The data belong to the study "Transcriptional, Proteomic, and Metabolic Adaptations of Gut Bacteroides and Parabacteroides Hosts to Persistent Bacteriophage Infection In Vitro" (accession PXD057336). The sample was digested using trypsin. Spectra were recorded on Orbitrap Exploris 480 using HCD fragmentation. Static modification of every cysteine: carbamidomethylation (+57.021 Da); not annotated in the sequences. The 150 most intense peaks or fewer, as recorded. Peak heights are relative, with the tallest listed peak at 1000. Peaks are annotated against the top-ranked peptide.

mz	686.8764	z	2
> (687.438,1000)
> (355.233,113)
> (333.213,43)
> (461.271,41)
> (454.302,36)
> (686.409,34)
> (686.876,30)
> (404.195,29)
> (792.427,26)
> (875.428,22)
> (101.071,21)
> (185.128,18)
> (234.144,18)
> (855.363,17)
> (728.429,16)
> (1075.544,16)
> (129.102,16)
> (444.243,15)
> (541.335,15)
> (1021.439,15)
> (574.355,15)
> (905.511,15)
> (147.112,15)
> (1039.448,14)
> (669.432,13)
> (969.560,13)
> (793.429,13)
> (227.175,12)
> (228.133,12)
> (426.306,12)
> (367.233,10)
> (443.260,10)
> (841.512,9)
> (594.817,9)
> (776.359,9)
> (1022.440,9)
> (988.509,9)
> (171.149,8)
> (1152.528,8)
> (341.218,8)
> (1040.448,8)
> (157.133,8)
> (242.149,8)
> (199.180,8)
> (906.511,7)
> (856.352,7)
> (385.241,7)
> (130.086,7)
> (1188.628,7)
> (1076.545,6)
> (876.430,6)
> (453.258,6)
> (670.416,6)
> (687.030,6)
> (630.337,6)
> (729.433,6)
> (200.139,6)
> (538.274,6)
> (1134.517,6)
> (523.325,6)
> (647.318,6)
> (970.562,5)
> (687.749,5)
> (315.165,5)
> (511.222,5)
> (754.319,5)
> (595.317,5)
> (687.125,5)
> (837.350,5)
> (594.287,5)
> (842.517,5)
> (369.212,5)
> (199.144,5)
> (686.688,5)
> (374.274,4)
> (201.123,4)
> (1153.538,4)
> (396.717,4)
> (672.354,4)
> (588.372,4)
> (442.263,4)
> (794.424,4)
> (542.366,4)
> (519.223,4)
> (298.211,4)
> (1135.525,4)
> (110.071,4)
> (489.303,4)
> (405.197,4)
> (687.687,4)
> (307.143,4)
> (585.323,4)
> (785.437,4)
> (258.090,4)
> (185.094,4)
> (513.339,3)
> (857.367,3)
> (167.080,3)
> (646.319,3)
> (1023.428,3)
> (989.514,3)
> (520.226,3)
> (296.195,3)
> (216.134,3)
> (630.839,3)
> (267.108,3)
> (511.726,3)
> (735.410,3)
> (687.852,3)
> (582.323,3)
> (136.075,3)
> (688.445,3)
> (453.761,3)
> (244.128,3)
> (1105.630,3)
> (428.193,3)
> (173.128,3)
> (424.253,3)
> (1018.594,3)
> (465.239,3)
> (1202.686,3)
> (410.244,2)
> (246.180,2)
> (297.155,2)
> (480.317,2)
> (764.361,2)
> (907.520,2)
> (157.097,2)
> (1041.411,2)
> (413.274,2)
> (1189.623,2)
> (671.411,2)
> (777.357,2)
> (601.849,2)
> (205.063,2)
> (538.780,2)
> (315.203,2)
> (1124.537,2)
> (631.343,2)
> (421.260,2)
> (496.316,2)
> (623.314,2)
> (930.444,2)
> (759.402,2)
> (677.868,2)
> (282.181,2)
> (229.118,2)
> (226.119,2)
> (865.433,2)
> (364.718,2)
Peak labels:
y_1-H2O	129.102
y_1-NH3	130.086
y_1	147.112
a_2	157.133
b_2	185.128
b_3	298.211
y_2	307.143
b_4-H2O	367.233
b_4	385.241
y_3	404.195
y_3 isotope	405.197
internal LSIV	413.274
b_5-H2O	480.317
y_4	519.223
y_9 2+	538.274
y_9 2+ isotope	538.780
y_10 2+	594.817
y_10 2+ isotope	595.317
y_11 2+	630.337
y_11 2+ isotope	630.839
y_11 2+ 2nd isotope	631.343
y_5	647.318
precursor-H2O 2+	677.868
precursor 2+	686.876
y_6	776.359
y_6 isotope	777.357
y_7	875.428
y_7 isotope	876.430
b_9	969.560
b_9 isotope	970.562
y_8	988.509
y_8 isotope	989.514
y_9	1075.544
y_9 isotope	1076.545
y_10	1188.628
y_10 isotope	1189.623
Ranked matches:
- IALSIVEKDPCK (0.99)
Mods: only the fixed ones; Monoisotopic mass: 1371.7432 Da; Precursor mass error: -3.6 ppm; Share of listed intensity explained: 14%; Order taken from the database: none
Probable second peptide in the scan: VVEHECTPSILGM[Oxidation]VDKVK (3+), giving b_2 199.144, y_2 246.180, y_3 374.274, y_4 489.303, y_5 588.372, b_5 594.287, y_6 735.410, b_6 754.319, y_7 792.427, b_7 855.363, y_8 905.511, y_9 1018.594, b_9 1039.448, y_10 1105.630, b_10 1152.528, y_11 1202.686